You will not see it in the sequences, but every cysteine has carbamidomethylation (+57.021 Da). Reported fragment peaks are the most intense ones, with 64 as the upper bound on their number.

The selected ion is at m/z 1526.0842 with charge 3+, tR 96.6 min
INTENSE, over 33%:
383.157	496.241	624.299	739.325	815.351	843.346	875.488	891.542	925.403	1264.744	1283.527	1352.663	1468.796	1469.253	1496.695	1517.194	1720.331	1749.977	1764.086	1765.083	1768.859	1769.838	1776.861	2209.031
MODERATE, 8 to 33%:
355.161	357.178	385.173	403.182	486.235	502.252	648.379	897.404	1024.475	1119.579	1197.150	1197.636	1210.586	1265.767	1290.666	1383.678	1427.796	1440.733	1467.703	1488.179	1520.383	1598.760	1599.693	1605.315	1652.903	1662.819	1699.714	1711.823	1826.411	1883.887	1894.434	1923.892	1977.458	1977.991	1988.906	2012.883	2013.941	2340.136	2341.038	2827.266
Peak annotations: 355.16 [a4]; 357.18 [int. LQD]; 383.16 [b4]; 486.24 [int. PPQY]; 496.24 [b5]; 624.30 [b6]; 648.38 [int. PAHITK]; 739.33 [b7]; 875.49 [y15^2+]; 891.54 [y8]; 897.40 [a8]; 925.40 [b8]; 1024.48 [b9]; 1197.15 [y20^2+]; 1264.74 [y11]; 1427.80 [y12]; 1520.38 [precursor-NH3^3+]; 1605.32 [y26^2+]; 1652.90 [y14]; 1662.82 [y27^2+]; 1711.82 [y28-NH3^2+]; 1720.33 [y28^2+]; 1749.98 [y15]; 1776.86 [y29^2+]; 1826.41 [y30^2+]; 2827.27 [b23]
Suggested sequence: [Gln->pyro-Glu]-QDGVLQDWVIDDCIGNWWRPNFEPPQYPYIPAHITKPK (confidence 90%)
PTMs: cyclisation to pyroglutamate on the N-terminus; Monoisotopic mass: 4575.2110 Da; Error: +4.3 ppm; Explained intensity: 43%; Bonds covered: 15 of 37; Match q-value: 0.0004; Protein: Cleavage and polyadenylation specificity factor subunit 5 (NUDT21, O43809); Measured neutral mass: 4575.231 Da

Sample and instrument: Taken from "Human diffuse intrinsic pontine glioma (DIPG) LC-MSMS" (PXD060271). Sample species: Homo sapiens. Conditions of this sample: material: cells; extract: anti-Flag immunoprecipitation. Proteolysis: trypsin. Precursors were fragmented using HCD; instrument: Q Exactive HF.